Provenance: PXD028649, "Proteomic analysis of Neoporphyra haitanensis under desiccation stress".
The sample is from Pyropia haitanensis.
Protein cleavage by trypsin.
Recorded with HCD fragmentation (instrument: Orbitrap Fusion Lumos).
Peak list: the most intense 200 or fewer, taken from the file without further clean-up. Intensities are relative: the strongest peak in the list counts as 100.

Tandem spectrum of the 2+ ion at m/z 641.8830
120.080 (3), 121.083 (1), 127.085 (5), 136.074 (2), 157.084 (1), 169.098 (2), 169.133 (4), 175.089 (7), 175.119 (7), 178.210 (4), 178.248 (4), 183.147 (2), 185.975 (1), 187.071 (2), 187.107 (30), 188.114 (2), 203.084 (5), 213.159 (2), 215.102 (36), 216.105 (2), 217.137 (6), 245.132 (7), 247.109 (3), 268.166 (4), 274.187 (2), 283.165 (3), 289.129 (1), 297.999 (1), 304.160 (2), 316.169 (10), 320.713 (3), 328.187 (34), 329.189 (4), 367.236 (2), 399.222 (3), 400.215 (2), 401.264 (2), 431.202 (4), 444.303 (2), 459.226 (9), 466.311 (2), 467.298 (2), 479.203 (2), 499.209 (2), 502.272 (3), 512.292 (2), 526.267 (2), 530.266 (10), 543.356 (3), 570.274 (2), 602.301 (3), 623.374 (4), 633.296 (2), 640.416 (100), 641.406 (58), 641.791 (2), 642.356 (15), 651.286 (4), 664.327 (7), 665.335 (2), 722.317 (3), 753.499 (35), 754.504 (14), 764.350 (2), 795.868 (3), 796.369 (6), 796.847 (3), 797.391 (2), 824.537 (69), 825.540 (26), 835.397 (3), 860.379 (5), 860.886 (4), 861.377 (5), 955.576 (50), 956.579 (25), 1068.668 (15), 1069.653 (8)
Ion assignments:
175.12: y1 +R
274.19: y2 +V
543.36: y5 +VAV
320.71: y6 2+ +P
753.50: y7 +L
824.54: y8 +A
955.58: y9 +M
1068.67: y10 +L
215.10: b2 +DV
328.19: b3 +L
459.23: b4 +M
530.27: b5 +A
187.11: a2
502.27: a5
175.09: internal MA-CO
203.08: internal MA
213.16: internal VL
217.14: internal LM-CO
245.13: internal LM
268.17: internal PVA
316.17: internal LMA
367.24: internal PVAV
216.11: b2 13C
329.19: b3 13C
754.50: y7 13C
825.54: y8 13C
956.58: y9 13C
Proposed peptide: DVLMALPVAVVR
Confidence: almost certain, 99%
Alternative assignments: none
Mods: none; Formula: C58H103N15O15S; Monoisotopic mass: 1281.7479 Da; Bonds covered: 8 of 11; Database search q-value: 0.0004